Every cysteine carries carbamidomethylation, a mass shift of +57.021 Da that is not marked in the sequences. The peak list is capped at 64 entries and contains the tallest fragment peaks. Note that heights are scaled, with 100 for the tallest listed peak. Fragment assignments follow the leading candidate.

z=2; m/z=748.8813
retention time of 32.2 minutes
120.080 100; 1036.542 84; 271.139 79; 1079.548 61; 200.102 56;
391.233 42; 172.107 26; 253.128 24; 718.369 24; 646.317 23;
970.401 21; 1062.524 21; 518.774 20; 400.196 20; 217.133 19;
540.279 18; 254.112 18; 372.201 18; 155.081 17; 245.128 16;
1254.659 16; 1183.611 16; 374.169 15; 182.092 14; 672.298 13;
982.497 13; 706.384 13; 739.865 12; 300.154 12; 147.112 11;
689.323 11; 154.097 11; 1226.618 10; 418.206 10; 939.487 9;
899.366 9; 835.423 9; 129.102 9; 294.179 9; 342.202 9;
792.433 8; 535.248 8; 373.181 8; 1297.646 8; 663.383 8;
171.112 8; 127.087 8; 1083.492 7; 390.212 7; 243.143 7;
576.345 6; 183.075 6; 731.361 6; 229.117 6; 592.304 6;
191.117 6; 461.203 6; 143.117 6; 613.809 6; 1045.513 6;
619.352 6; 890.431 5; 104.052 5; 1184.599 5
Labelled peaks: y1+ at 147.112, y2+ at 294.179, y3+ at 391.233, y5+ at 619.352, y6+ at 706.384, y7+ at 835.423, y8+ at 982.497, y9+ at 1079.548, y9++ at 540.279, y10+ at 1226.618, y10++ at 613.809, y11+ at 1297.646, b2+ at 200.102, b3+ at 271.139, b4+ at 418.206, y1-H2O+ at 129.102, y9-NH3+ at 1062.524, b2-H2O+ at 182.092, b2-NH3+ at 183.075, b3-H2O+ at 253.128, b3-NH3+ at 254.112, b4-H2O+ at 400.196, a2+ at 172.107, a3+ at 243.143, a4+ at 390.212, precursor-H2O++ at 739.865, FP-CO internal at 217.133, FP internal at 245.128, PFE internal at 374.169, PFES internal at 461.203, PFESGK[Carbamyl] internal at 689.323, immonium F at 120.080
Leading candidate: QAAFPFESGK[Carbamyl]PFK (high, 90%)
PTMs: carbamylation on K10; Molecular formula: C71H101N17O19; Theoretical neutral mass: 1495.7460 Da; Matched intensity: 62%; Backbone bonds with an ion: 10 of 12; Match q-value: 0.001; Neutral mass: 1495.748 Da; Order taken from the database: Q1-A2, G9-K10

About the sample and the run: Source species: Canis lupus lupus. The sample: material: periodontal ligament stem cells. Enzyme: trypsin. For these measurements the instrument was Q Exactive.